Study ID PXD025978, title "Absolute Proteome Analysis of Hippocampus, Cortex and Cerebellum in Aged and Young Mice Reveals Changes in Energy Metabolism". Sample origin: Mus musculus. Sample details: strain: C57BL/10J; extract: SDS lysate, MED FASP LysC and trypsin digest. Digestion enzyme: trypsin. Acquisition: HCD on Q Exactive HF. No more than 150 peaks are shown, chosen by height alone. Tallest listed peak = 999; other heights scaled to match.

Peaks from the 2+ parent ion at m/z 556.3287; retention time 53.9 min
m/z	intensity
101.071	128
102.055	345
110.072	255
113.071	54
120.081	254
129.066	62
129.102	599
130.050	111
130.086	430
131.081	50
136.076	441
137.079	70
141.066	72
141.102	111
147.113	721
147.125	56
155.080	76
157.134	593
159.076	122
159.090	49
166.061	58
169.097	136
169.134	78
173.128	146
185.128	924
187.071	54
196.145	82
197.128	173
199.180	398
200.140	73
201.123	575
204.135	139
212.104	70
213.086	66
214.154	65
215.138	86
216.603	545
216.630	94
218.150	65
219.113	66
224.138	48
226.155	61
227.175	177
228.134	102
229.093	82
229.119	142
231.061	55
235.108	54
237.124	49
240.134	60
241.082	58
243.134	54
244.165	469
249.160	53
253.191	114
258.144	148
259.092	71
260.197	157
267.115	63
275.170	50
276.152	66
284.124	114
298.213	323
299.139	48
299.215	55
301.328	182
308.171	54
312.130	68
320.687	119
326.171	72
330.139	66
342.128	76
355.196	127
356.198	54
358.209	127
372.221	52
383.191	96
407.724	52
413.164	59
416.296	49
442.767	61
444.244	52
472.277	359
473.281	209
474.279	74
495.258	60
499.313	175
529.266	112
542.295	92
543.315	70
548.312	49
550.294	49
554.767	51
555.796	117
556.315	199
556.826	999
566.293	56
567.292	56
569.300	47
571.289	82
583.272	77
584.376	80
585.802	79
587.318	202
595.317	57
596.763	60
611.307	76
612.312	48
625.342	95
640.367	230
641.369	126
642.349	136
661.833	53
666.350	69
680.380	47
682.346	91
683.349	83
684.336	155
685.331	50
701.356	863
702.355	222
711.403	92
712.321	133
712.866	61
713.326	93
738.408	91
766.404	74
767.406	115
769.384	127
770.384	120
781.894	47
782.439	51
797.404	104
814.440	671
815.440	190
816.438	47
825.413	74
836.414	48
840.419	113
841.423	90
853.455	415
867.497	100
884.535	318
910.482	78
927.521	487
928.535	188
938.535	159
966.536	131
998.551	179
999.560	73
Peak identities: 147.113 = y(1), 244.165 = y(2), 372.221 = y(3), 587.318 = y(5), 701.356 = y(6), 814.440 = y(7), 407.724 = y(7)^2, 927.521 = y(8), 185.128 = b(2), 298.213 = b(3), 129.102 = y(1)-H2O, 130.086 = y(1)-NH3, 226.155 = y(2)-H2O, 355.196 = y(3)-NH3, 569.300 = y(5)-H2O, 684.336 = y(6)-NH3, 157.134 = a(2), 312.130 = int NNT-H2O, 330.139 = int NNT, 101.071 = Q immonium, 299.215 = b(3)+i, 356.198 = y(3)-NH3+i, 702.355 = y(6)+i, 815.440 = y(7)+i, 816.438 = y(7)+2i
ID: LALLNNTQPK
Estimated probability: 0.99
Modified residues: none
Matched intensity: 33%
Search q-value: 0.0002
Source protein: Superkiller complex protein 3 (Skic3, F8VPK0)
Position in protein: 1285-1294
Observed mass: 1110.643 Da
Order taken from the database: L1-A2, N6-T7